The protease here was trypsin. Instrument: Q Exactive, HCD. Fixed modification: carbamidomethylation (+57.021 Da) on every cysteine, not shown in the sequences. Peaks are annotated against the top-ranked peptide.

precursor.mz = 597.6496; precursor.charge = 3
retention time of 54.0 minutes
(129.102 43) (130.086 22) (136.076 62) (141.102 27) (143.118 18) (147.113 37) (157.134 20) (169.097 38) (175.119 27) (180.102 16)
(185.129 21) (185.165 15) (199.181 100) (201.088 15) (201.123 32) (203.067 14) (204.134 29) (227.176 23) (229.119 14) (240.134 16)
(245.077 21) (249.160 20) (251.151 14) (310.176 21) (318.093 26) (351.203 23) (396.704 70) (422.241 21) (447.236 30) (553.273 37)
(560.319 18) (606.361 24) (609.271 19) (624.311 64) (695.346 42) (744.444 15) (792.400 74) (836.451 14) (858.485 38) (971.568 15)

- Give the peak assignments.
  147.113 -> y1 +K; 310.176 -> y2 +Y; 447.236 -> y3 +H; 560.319 -> y4 +L; 744.444 -> y6 +AI; 858.485 -> y7 +N; 971.568 -> y8 +I; 227.176 -> b2 +LI; 129.102 -> y1-H2O; 130.086 -> y1-NH3; 199.181 -> a2; 318.093 -> int. SDD; 136.076 -> imm(Y)

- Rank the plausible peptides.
  1. LISDDEFINAILHYK [99%]

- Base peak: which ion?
  You are looking at a2 at m/z 199.181, which corresponds to the first 2 residues (LI), charge 1+, minus CO.

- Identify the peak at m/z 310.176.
  m/z 310.176 is assigned as y2, that is, the last 2 residues (YK), charge 1+.